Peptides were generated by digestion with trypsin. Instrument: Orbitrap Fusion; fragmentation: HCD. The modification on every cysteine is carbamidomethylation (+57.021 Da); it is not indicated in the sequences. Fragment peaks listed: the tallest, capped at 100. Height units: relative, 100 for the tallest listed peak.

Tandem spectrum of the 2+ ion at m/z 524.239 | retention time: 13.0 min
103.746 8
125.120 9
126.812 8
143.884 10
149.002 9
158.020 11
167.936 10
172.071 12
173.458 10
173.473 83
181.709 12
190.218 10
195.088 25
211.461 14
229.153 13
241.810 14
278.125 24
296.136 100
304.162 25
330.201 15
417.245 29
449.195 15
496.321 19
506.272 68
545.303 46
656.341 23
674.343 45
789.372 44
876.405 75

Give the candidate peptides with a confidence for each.
GNSDEQLER
Match probability: 0.99

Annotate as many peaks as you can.
b2	172.07
y2	304.16
y3	417.25
y4	545.30
y5-H2O	656.34
y5	674.34
y6	789.37
y7	876.41

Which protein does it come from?
Tubulin beta chain (nda3, B6K5M7), residues 38 to 46.

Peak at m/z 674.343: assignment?
Peak m/z 674.343 -> y5: the last 5 residues (EQLER), charge 1+.

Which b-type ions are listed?
b2.